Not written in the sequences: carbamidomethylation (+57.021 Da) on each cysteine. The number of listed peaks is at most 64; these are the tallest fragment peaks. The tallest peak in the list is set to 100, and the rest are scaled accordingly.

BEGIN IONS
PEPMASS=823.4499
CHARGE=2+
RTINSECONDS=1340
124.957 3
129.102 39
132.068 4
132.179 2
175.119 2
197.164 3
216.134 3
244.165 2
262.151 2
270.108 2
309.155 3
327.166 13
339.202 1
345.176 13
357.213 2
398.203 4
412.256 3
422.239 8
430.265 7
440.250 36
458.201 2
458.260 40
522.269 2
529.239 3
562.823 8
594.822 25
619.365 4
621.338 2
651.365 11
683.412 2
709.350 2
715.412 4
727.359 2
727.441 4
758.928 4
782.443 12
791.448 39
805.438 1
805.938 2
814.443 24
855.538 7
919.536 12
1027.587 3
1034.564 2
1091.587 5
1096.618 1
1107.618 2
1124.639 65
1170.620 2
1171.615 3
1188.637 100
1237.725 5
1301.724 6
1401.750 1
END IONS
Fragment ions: 175.119 -> y1, 216.134 -> int(SK), 262.151 -> y2, 270.108 -> int(PGD), 327.166 -> b3-H2O, 345.176 -> b3, 398.203 -> int(PGDK), 430.265 -> a4, 440.250 -> b4-H2O, 458.260 -> b4, 522.269 -> y4, 562.823 -> b11++, 594.822 -> y11++, 619.365 -> b12++, 621.338 -> y5, 651.365 -> y12++, 683.412 -> y13-CH4SO++, 709.350 -> b7-H2O, 715.412 -> y13++, 727.359 -> b7, 727.441 -> y7-CH4SO, 758.928 -> y14++, 791.448 -> y7, 814.443 -> precursor-H2O++, 855.538 -> y8-CH4SO, 919.536 -> y8, 1027.587 -> y10-CH4SO, 1034.564 -> y9, 1091.587 -> y10, 1124.639 -> b11, 1170.620 -> y11-H2O, 1171.615 -> y11-NH3, 1188.637 -> y11, 1237.725 -> y12-CH4SO, 1301.724 -> y12
Best match: ESKLPGDKGLVLM[+15.9949]SR
Chance of being right: 99%
Next best: none in contention
Molecular formula: C70H124N20O23S; Matched intensity: 83%; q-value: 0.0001; Source protein: Calnexin (CANX, P27824); Species: Homo sapiens; Stretches of unproven order: G9-L10

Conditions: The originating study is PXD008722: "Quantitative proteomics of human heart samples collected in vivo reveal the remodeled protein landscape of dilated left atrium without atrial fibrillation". The biological source of the sample is Homo sapiens. Sample conditions: material: right atrium biopsy; clinical group: mitral valve regurgitation; fraction: 8. The enzyme used for digestion was trypsin. Acquisition: HCD on Q Exactive.